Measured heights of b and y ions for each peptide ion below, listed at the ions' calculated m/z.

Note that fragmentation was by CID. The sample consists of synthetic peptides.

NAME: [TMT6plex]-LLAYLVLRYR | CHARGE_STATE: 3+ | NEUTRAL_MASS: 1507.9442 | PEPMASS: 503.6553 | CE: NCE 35
"m/z","norm. int.","annotation"
"175.119","14","y1+"
"247.645","1","y3++"
"304.187","7","y4++"
"338.182","22","y2+"
"343.254","8","b1+"
"353.722","10","y5++"
"410.264","8","y6++"
"456.338","13","b2+"
"491.795","12","y7++"
"494.283","16","y3+"
"527.375","64","b3+"
"583.856","37","y9++"
"586.392","74","b8++"
"607.367","18","y4+"
"667.924","50","b9++"
"690.439","100","b4+"
"706.436","11","y5+"
"803.523","52","b5+"
"819.520","3","y6+"
"902.591","11","b6+"
"1015.675","2","b7+"

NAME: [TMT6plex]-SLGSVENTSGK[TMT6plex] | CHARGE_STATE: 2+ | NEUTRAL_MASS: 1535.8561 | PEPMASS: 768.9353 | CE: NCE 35
"m/z","norm. int.","annotation"
"317.202","38","b1+"
"376.276","23","y1+"
"430.286","36","b2+"
"432.735","2","y6++"
"433.297","32","y2+"
"482.269","2","y7++"
"487.308","32","b3+"
"520.329","48","y3+"
"554.296","2","y9++"
"574.340","58","b4+"
"610.838","3","y10++"
"621.377","38","y4+"
"673.408","48","b5+"
"735.420","100","y5+"
"802.451","75","b6+"
"864.462","82","y6+"
"916.494","35","b7+"
"963.531","39","y7+"
"1017.541","25","b8+"
"1050.563","32","y8+"
"1104.573","17","b9+"
"1107.584","91","y9+"
"1161.595","12","b10+"
"1220.668","35","y10+"

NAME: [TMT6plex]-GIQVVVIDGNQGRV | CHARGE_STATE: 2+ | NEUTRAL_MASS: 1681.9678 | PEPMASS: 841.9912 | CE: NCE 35
"m/z","norm. int.","annotation"
"287.192","8","b1+"
"400.276","8","b2+"
"528.334","25","b3+"
"573.310","8","y5+"
"578.328","4","y11++"
"627.403","29","b4+"
"630.332","100","y6+"
"698.899","8","y13++"
"726.471","46","b5+"
"745.359","8","y7+"
"783.452","62","b13++"
"825.540","25","b6+"
"858.443","8","y8+"
"938.624","12","b7+"
"957.511","21","y9+"
"1053.651","62","b8+"
"1056.580","17","y10+"
"1155.648","4","y11+"
"1283.707","8","y12+"

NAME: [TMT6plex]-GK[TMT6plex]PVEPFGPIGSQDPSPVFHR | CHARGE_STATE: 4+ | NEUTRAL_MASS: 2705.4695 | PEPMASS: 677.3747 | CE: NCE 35
"m/z","norm. int.","annotation"
"230.127","5","y3++"
"312.178","2","y2+"
"322.728","2","b2++"
"328.187","10","y5++"
"371.703","2","y6++"
"390.528","1","y10+++"
"409.535","1","y11+++"
"420.230","13","y7++"
"420.789","15","b4++"
"447.230","3","y12+++"
"459.246","10","y3+"
"477.743","5","y8++"
"479.581","2","y13+++"
"485.310","20","b5++"
"498.588","2","y14+++"
"533.837","8","b6++"
"541.773","9","y9++"
"547.611","2","y15+++"
"558.315","7","y4+"
"579.962","3","y16+++"
"585.289","6","y10++"
"607.371","24","b7++"
"613.799","20","y11++"
"635.882","40","b8++"
"644.450","14","b2+"
"655.367","29","y5+"
"655.999","100","y18+++"
"670.341","7","y12++"
"684.408","4","b9++"
"718.868","3","y13++"
"740.950","37","b10++"
"742.399","15","y6+"
"747.378","2","y14++"
"769.461","19","b11++"
"807.436","3","y20+++"
"812.977","9","b12++"
"820.913","6","y15++"
"839.452","24","y7+"
"840.571","17","b4+"
"844.793","6","b20+++"
"869.439","2","y16++"
"877.006","8","b13++"
"934.520","56","b14++"
"954.479","7","y8+"
"969.613","2","b5+"
"983.046","1","b15++"
"1026.562","6","b16++"
"1066.666","1","b6+"
"1124.623","2","b18++"
"1198.157","5","b19++"
"1226.591","1","y11+"